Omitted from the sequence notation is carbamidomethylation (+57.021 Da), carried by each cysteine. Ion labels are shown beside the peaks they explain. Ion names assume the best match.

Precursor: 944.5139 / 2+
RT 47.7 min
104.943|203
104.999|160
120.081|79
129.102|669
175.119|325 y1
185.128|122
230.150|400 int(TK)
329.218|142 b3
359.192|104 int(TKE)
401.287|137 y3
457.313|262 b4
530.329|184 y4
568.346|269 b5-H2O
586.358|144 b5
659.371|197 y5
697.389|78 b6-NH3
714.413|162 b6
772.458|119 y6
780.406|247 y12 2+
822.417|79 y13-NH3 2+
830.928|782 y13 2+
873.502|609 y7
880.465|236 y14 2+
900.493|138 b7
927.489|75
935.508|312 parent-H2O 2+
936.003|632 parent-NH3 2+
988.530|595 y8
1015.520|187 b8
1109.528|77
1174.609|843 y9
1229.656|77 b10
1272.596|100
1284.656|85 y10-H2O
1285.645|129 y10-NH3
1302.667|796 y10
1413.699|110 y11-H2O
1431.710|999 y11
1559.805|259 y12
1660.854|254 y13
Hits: {"KVTKEQWDTIEELIR": "99%"}
Intensity explained: 87% | Bond coverage: 13 of 14 | Protein match: 2,4-dienoyl-CoA reductase [(3E)-enoyl-CoA-producing], mitochondrial (DECR1, Q16698) | Taxon: Homo sapiens | Order taken from the database: none

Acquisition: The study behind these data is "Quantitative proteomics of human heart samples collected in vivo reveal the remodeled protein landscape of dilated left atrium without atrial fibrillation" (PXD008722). Derived from Homo sapiens. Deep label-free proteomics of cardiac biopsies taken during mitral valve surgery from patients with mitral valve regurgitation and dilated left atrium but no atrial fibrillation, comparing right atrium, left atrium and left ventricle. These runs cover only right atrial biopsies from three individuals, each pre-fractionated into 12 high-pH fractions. Experimental condition: material: right atrium biopsy; clinical group: mitral valve regurgitation; fraction: 7. The protease used was trypsin. Instrument used: Q Exactive. Fragmentation used: HCD.